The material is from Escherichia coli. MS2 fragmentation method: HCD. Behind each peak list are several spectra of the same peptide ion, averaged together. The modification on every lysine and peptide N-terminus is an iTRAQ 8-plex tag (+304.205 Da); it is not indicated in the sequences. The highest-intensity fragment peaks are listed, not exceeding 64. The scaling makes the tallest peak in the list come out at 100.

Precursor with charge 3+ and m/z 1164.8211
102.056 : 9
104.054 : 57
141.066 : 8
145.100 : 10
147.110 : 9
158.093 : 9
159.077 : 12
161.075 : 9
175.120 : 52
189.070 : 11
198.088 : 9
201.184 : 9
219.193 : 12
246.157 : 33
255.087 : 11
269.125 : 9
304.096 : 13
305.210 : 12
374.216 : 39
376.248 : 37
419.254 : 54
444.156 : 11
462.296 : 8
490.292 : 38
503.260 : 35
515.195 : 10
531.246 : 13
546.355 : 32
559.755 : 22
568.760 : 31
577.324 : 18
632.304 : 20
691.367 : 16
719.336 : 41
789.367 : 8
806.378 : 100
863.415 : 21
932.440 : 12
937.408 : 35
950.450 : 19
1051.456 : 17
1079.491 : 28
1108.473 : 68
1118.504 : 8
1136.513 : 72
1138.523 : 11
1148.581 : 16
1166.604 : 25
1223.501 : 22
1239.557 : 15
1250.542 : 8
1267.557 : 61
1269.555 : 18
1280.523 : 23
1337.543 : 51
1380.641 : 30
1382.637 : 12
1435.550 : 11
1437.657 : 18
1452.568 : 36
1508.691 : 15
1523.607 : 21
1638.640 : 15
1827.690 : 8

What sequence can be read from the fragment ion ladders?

The 3+ precursor at m/z 1164.8211 corresponds to a neutral mass of 3491.441 Da.

y ladder, starting at 19.018 for water plus a proton, read from the C-terminus:
y1 175.120: +156.102 = R
y2 246.157: +71.037 = A
y3 374.216: +128.059 = Q
y4 503.260: +129.044 = E
y5 632.304: +129.044 = E
y6 719.336: +87.032 = S
y8 937.408: +218.072 = a gap that could be A + M(+15.99), or M + S
y9 1051.456: +114.048 = N
y10 1108.473: +57.017 = G
y11 1223.501: +115.028 = perhaps D
y12 1280.523: +57.022 = G
y13 1337.543: +57.020 = G
y14 1452.568: +115.025 = perhaps D
y15 1523.607: +71.039 = A
y16 1638.640: +115.033 = D
Step from the final y ion to the whole peptide (MH+): 1853.81 = an unresolved gap

b ladder from the N-terminus, baseline proton = 1.007:
b1 419.254: +418.247 = N with the terminal +304.21
b2 490.292: +71.038 = A
b3 577.324: +87.032 = S
b4 691.367: +114.043 = N
b6 863.415: +172.048 = a gap that could be D + G
b7 950.450: +87.035 = S
b8 1079.491: +129.041 = E
b9 1136.513: +57.022 = G
b10 1267.557: +131.044 = M
b11 1380.641: +113.084 = L/I
b12 1437.657: +57.016 = G
b13 1508.691: +71.034 = A

Given the precursor mass, the b ion at 1508.691 and the y ion at 1638.640 break bonds that are 346.13 apart: an unresolved gap

Together the steps give NASN[172.048]SEGMLGA[346.13]DA[115.025]GG[115.028]GN[218.072]SEEQAR, with each open stretch written as its mass. Mass does not tell L from I, so L stands for either.

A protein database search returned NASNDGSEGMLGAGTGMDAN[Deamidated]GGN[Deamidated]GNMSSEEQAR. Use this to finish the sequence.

Gap 172.048 -> DG (172.048)
Gap 346.13 -> GTGM (346.131)
Gap 115.025 -> N[Deamidated] (115.027)
Gap 115.028 -> N[Deamidated] (115.027)
Gap 218.072 -> MS (218.073)
Whole peptide: calculated 3491.441 Da, measured 3491.441.

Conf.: 0.98
What each peak is:
b9	1136.513
y10	1108.473
b10	1267.557
imm. M	104.054
b1	419.254
y1	175.120
y13	1337.543
y6	719.336
y3	374.216
b2	490.292
y14	1452.568
y8	937.408
y4	503.260
y2	246.157
b11	1380.641
b8	1079.491
y12	1280.523
y11	1223.501
b6	863.415
y15	1523.607
y5	632.304
b7	950.450
b12	1437.657
b3	577.324
y9	1051.456
b4	691.367
y16	1638.640
a10	1239.557
b13	1508.691
int. GMD	304.096
whole tag	305.210
b7-H2O	932.440
int. AS	159.077
y14-NH3	1435.550
int. GM	189.070
imm. E	102.056
int. GM-CO	161.075
y1-NH3	158.093
a2	462.296
b10-NH3	1250.542
int. AS-H2O	141.066
b9-H2O	1118.504
b5-NH3	789.367